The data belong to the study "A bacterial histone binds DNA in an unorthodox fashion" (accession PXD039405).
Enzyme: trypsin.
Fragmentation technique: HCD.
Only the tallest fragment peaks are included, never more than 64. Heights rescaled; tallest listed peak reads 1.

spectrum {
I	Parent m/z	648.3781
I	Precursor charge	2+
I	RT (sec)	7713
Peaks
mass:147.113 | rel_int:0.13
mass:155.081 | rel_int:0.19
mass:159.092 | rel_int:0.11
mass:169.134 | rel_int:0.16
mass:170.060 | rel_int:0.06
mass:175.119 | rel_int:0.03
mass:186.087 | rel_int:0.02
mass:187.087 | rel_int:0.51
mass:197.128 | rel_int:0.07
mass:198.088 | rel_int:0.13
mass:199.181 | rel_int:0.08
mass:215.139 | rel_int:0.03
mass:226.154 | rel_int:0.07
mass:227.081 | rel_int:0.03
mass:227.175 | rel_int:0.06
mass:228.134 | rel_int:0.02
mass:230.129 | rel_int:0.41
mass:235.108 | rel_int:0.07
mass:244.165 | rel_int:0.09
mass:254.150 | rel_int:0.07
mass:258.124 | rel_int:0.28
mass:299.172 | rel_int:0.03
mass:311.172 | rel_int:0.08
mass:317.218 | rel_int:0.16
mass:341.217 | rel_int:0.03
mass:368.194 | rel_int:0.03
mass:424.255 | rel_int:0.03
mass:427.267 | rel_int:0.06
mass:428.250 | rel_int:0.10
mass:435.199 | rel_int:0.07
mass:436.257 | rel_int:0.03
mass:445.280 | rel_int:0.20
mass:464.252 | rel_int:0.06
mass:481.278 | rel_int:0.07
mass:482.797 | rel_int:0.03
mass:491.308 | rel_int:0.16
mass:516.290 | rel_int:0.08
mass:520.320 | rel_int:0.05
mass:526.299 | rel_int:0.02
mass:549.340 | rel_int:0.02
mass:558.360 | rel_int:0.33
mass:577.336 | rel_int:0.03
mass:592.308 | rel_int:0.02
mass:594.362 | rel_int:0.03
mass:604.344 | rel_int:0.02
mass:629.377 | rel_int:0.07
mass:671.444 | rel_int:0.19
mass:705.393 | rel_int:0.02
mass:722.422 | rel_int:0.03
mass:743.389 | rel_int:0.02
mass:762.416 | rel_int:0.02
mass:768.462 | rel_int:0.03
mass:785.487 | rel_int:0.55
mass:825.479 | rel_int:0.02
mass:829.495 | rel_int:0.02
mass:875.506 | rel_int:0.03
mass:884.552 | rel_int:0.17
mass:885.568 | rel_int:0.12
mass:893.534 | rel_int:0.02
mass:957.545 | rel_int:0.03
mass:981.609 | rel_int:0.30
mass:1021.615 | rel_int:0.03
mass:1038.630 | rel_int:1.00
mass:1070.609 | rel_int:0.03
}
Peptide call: AWGPVNLLQGLK
Estimated confidence: 99%
Modifications: none; Molecular formula: C61H98N16O15; Theoretical neutral mass: 1294.7398 Da; Mass error: +1.5 ppm; Share of listed intensity explained: 72%; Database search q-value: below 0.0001; From protein: Lipoprotein (Bd1594, Q6MMN2); Taxon: Bdellovibrio bacteriovorus; Precursor neutral mass: 1294.742 Da; Stretches of unproven order: A1-W2, G10-L11
Peak assignments: 147.113 y1, 155.081 int GP, 159.092 Imm-W, 169.134 int PV-CO, 186.087 int QG, 197.128 int PV, 199.181 int LL-CO, 227.175 int LL, 228.134 int NL, 230.129 a2, 254.150 int GPV, 258.124 b2, 299.172 int LQG, 311.172 int PVN, 317.218 y3, 341.217 int NLL, 368.194 int GPVN, 424.255 int PVNL, 427.267 y4-H2O, 428.250 y4-NH3, 445.280 y4, 482.797 y9-NH3^2, 491.308 y9^2, 558.360 y5, 604.344 y11-NH3^2, 671.444 y6, 768.462 y7-NH3, 785.487 y7, 884.552 y8, 981.609 y9, 1038.630 y10